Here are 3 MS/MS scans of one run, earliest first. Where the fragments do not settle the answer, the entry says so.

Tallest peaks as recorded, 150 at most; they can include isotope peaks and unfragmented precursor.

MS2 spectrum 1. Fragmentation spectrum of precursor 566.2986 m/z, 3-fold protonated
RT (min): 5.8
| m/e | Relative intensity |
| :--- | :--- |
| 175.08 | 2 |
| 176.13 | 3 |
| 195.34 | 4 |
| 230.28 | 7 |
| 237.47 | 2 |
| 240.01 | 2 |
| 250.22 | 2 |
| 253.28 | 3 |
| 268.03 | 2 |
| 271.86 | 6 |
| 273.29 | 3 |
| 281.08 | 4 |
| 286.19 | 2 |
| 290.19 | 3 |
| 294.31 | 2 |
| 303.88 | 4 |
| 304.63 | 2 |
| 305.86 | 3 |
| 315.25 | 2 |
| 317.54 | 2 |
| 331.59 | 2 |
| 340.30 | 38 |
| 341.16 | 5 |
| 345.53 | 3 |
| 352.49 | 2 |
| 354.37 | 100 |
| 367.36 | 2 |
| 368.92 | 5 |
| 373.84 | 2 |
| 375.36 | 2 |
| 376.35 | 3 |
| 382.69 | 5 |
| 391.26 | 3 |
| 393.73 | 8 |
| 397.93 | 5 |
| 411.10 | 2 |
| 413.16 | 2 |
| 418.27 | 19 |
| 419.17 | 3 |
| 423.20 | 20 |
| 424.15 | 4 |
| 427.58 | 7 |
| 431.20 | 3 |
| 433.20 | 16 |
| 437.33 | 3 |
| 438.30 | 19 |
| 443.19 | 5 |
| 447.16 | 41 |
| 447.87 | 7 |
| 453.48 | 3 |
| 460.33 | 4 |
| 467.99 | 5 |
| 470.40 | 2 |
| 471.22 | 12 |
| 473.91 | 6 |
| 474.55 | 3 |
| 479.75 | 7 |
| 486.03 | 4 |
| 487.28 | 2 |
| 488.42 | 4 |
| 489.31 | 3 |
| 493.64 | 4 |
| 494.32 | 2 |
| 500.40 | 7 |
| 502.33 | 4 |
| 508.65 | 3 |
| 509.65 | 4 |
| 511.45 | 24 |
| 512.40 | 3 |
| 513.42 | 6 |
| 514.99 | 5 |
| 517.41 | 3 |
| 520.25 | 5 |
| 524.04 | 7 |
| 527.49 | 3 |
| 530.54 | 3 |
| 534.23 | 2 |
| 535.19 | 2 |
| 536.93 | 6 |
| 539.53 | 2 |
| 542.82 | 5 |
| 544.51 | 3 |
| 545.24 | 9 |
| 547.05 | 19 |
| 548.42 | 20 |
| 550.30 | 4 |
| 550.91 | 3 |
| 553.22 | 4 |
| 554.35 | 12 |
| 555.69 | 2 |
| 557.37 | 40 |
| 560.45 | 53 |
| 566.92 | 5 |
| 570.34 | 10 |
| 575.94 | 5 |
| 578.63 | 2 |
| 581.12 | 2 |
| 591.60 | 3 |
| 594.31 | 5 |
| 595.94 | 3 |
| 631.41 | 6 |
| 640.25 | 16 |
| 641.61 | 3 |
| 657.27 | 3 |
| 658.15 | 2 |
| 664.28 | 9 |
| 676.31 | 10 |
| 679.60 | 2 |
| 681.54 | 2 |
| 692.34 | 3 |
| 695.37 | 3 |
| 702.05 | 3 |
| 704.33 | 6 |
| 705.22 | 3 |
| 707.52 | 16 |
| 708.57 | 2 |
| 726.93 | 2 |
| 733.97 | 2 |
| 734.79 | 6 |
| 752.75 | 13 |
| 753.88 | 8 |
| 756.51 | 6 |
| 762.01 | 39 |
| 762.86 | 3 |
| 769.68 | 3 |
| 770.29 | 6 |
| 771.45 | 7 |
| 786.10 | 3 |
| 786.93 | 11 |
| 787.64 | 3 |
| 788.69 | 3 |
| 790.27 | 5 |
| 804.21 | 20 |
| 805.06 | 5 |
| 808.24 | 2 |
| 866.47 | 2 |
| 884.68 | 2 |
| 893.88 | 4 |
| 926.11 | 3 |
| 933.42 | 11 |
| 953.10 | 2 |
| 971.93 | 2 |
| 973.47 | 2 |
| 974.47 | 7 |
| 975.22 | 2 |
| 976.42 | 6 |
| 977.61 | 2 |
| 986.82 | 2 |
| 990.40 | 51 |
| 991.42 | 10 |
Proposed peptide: [TMT6plex]-KLVHGEQEEQDR, probability 0.80; else K[TMT6plex]LVHGEQEEQDR, probability 0.20
The peaks do not settle the modification site.
Species: Mus musculus
What each peak is, taking the likeliest candidate: y(2) 290.19, b(4)++ 354.37, y(3) 418.27, y(3) iso1 419.17, b(6)-H2O++ 438.30, b(6)++ 447.16, b(2) 471.22, b(7)++ 511.45, y(4) 547.05, precursor-H2O+++ 560.45, b(3) 570.34, b(9)++ 640.25, y(5) 676.31, b(4) 707.52, b(4) iso1 708.57, b(11)++ 762.01, y(6) 804.21, y(6) iso1 805.06, y(7) 933.42, y(8) 990.40, y(8) iso1 991.42

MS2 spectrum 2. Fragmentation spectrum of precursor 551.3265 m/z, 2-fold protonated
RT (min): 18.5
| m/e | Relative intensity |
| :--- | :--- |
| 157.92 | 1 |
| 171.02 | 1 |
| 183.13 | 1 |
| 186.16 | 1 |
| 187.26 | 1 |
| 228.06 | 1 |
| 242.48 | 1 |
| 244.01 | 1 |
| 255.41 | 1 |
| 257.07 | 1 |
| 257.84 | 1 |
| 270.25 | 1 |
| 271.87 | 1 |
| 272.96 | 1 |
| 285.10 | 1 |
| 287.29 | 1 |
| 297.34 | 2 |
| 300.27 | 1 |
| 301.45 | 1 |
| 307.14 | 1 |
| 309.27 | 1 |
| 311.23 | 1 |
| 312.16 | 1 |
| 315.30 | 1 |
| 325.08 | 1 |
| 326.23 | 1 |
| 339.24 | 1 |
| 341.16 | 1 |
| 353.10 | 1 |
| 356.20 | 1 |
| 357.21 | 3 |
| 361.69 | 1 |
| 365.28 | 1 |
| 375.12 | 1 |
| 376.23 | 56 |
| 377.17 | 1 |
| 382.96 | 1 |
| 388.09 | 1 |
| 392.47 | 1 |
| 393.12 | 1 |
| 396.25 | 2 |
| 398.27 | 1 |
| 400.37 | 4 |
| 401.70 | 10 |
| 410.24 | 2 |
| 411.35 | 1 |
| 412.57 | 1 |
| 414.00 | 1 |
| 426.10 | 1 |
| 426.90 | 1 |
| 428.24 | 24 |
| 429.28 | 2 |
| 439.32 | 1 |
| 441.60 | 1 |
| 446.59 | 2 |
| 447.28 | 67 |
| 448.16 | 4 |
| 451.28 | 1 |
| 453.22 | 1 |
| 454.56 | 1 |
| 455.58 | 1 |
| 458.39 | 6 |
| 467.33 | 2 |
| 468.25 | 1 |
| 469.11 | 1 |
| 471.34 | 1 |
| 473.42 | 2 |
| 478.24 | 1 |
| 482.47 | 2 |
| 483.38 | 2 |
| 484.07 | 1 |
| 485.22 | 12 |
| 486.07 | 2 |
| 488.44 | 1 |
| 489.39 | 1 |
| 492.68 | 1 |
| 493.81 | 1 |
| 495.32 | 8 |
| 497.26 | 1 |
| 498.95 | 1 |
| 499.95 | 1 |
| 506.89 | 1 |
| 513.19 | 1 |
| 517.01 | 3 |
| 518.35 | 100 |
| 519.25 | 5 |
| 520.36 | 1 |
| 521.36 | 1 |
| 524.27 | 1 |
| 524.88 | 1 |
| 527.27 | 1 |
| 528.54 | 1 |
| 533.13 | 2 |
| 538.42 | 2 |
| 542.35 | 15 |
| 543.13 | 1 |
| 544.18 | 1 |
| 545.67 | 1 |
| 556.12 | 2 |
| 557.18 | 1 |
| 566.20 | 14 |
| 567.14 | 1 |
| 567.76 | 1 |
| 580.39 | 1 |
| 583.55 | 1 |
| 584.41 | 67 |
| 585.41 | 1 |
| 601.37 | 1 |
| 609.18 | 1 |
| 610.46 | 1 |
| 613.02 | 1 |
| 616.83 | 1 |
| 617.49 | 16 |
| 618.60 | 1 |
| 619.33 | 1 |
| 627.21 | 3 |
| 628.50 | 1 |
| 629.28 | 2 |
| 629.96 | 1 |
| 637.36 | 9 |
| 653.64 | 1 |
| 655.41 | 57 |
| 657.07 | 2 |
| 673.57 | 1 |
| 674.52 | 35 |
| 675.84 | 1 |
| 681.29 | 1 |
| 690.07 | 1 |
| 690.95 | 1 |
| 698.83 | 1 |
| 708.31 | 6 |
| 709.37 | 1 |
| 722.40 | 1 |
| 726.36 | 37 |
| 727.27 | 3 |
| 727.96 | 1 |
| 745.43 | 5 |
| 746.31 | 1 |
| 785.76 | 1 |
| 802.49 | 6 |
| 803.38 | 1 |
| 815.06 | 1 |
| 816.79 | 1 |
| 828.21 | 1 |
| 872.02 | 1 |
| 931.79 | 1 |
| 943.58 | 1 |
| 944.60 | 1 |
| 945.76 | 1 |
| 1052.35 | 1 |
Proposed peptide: DALGAGVAAK[TMT6plex], probability 0.99
Molecular formula: C45[13C]4H85N12[15N]O15 | Species: Mus musculus
What each peak is: b(4) 357.21, y(1) 376.23, y(1) iso1 377.17, y(7)++ 401.70, b(5) 428.24, y(2) 447.28, y(2) iso1 448.16, y(8)++ 458.39, b(6) 485.22, b(6) iso1 486.07, y(3) 518.35, y(3) iso1 519.25, precursor-H2O++ 542.35, b(7)-H2O 566.20, b(7)-H2O iso1 567.14, b(7) 584.41, b(7) iso1 585.41, y(4) 617.49, y(4) iso1 618.60, b(8)-H2O 637.36, b(8) 655.41, y(5) 674.52, b(9)-H2O 708.31, b(9)-H2O iso1 709.37, b(9) 726.36, b(9) iso1 727.27, y(6) 745.43, y(6) iso1 746.31, y(7) 802.49, y(7) iso1 803.38

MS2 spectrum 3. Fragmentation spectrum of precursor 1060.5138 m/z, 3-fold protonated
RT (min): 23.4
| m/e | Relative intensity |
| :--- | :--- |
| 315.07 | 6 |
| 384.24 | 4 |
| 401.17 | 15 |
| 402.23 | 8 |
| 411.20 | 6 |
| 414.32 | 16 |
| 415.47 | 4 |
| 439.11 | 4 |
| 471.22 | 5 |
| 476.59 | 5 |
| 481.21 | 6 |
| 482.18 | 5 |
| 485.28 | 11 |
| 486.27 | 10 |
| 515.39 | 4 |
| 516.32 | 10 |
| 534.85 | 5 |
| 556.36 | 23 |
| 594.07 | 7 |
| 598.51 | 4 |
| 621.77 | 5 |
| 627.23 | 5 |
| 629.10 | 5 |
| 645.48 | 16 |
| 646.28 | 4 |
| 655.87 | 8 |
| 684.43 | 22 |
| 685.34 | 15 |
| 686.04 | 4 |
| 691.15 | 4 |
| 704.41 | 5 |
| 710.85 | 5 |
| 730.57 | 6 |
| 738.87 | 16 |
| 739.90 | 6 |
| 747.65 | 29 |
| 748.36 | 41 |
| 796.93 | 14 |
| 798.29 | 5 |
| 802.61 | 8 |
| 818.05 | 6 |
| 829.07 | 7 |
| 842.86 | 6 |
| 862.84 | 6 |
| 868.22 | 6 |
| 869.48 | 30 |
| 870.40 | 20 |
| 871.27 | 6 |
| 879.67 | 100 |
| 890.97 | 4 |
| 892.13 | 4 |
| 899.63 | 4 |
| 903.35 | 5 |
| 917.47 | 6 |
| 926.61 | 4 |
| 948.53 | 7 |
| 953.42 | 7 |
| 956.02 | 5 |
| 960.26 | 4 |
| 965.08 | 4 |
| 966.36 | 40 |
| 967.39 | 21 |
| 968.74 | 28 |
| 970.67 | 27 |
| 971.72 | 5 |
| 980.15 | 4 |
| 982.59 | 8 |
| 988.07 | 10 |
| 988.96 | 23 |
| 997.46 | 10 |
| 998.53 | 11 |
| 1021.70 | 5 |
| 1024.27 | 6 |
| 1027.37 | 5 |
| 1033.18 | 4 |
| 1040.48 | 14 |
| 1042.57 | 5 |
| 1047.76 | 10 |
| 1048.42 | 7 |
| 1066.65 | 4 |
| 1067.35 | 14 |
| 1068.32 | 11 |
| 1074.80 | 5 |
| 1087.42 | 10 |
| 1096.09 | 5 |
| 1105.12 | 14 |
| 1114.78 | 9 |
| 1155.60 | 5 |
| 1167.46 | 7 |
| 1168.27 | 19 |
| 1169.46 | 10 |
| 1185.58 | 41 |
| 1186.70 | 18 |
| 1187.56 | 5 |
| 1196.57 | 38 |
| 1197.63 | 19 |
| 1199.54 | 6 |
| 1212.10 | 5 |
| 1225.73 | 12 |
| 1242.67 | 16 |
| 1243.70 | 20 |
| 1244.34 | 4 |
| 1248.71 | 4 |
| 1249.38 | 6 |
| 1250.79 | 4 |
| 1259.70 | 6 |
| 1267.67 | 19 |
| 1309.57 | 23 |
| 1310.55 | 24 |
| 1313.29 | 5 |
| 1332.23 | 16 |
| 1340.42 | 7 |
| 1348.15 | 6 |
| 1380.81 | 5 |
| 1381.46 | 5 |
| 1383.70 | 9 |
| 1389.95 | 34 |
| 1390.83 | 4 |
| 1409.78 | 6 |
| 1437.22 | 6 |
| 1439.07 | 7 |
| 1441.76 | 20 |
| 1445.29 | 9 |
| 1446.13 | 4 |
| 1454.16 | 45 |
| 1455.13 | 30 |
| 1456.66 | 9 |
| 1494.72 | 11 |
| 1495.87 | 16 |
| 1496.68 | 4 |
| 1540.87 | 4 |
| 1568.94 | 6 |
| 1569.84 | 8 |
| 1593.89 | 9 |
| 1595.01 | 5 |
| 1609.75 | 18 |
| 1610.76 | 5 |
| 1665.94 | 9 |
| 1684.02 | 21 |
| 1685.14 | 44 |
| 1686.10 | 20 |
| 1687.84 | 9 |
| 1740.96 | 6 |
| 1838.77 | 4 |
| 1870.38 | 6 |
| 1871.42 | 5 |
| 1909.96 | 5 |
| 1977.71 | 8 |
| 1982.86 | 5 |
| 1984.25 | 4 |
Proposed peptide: [TMT6plex]-LAAAQGQTSQGPTQ[Deamidated]DGGALETSPHEDEPR selected as M+1, probability 0.55; else [TMT6plex]-LAAAQGQTSQ[Deamidated]GPTQDGGALETSPHEDEPR selected as M+1, probability 0.20; else [TMT6plex]-LAAAQGQ[Deamidated]TSQGPTQDGGALETSPHEDEPR selected as M+1, probability 0.05; else [TMT6plex]-LAAAQ[Deamidated]GQTSQGPTQDGGALETSPHEDEPR selected as M+1, probability 0.05
Species: Mus musculus
What each peak is, taking the likeliest candidate: y(3) 401.17, b(2) 414.32, b(2) iso1 415.47, b(3) 485.28, y(4) 516.32, b(4) 556.36, y(5)-H2O 627.23, y(5) 645.48, y(5) iso1 646.28, b(5) 684.43, y(14)-H2O++ 738.87, y(14)++ 747.65, b(7) 869.48, b(7) iso1 870.40, y(7) 879.67, y(8) 966.36, y(8) iso1 967.39, y(18)++ 968.74, b(8) 970.67, b(8) iso1 971.72, y(19)++ 997.46, b(9)-NH3 1040.48, b(20)-H2O++ 1047.76, y(9) 1067.35, y(9) iso1 1068.32, y(21)++ 1105.12, y(22)++ 1155.60, b(10) 1185.58, b(10) iso1 1186.70, y(10) 1196.57, y(10) iso1 1197.63, b(11)-NH3 1225.73, b(11) 1242.67, b(24)++ 1267.67, y(11) 1309.57, b(25)++ 1332.23, b(26)++ 1389.95, b(27)-H2O++ 1445.29, b(27)++ 1454.16, y(14) 1494.72, b(14) 1569.84, y(15) 1609.75, y(15) iso1 1610.76, b(19) 1982.86

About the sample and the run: Organisms in this study: Homo sapiens and Mus musculus. The study asks how the CTLH (GID) ubiquitin ligase complex, directed by YPEL5, eliminates RNA-regulatory proteins during late erythropoiesis. These runs are the 12 basic reversed-phase fractions of one TMT-multiplexed proteomics experiment on sorted blood reticulocytes, apparently comparing mice deficient in UBE2H or MAEA (CTLH pathway components) with controls. Recorded for this sample: material: sorted blood reticulocytes; method: TMT multiplexed, SPS-MS3 with FAIMS; fraction: BPRP fraction 08. Protein digestion was performed with trypsin. Peptide fragmentation: CID. The fragment scans are low resolution (about ±0.5 m/z).